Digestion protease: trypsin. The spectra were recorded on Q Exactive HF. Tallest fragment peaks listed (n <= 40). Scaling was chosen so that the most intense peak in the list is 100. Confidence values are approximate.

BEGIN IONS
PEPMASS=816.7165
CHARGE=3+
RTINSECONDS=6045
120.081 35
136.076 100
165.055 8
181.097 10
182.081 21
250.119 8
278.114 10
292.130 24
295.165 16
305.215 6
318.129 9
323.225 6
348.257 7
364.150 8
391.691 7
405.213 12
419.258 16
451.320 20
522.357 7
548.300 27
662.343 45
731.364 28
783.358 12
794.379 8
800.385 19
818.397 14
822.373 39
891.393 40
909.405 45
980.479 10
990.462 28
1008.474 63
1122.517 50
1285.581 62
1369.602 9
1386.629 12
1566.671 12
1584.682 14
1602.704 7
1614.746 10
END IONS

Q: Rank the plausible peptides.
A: [TMTpro]-NENC[Carbamidomethyl]SVNYTTDFIYQLY (confidence 99%)

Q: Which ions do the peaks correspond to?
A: 182.08 (y1); 295.17 (y2); 419.26 (b1); 548.30 (b2); 662.34 (b3); 822.37 (b4); 909.41 (b5); 1008.47 (b6); 1122.52 (b7); 1285.58 (b8); 1386.63 (b9); 1602.70 (b11); 405.21 (y3-H2O); 891.39 (b5-H2O); 990.46 (b6-H2O); 1369.60 (b9-NH3); 1584.68 (b11-H2O); 794.38 (a4); 980.48 (a6); 250.12 (int NY-CO); 278.11 (int NY); 292.13 (int YQ); 318.13 (int TTD); 364.15 (int TDF); 120.08 (immonium F); 136.08 (immonium Y); 305.22 (intact tag)